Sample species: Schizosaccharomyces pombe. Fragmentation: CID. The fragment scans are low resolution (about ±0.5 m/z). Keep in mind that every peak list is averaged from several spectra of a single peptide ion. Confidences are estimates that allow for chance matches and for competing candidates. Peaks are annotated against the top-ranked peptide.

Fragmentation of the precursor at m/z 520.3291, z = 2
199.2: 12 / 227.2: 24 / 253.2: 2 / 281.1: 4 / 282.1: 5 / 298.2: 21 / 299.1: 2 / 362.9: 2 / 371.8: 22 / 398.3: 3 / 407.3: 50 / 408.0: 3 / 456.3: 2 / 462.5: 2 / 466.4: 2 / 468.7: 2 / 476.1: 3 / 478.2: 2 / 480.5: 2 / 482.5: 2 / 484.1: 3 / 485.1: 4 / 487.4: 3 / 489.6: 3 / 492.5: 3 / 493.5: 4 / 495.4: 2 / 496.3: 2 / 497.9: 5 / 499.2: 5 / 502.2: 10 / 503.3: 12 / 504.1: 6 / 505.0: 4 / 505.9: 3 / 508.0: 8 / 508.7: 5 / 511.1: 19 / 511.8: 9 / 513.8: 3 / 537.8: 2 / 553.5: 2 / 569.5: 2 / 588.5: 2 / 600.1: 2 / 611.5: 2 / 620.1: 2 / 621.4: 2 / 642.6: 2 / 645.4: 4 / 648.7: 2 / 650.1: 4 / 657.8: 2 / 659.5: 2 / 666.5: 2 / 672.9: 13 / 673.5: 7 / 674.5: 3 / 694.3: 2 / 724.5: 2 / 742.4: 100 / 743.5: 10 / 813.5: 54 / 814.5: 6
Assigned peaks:
487.4,y4
645.4,y6 +GT
742.4,y7 +P
371.8,y7(2+)
813.5,y8 +A
407.3,y8(2+)
227.2,b2 +LL
298.2,b3 +A
666.5,b7
724.5,y7-H2O
199.2,a2
511.1,parent-H2O(2+)
743.5,y7 iso1
814.5,y8 iso1
Call: LLAPGTINIK - 99%
Molecular formula: C48H86N12O13 | Theoretical neutral mass: 1038.6437 Da | Organism: Schizosaccharomyces pombe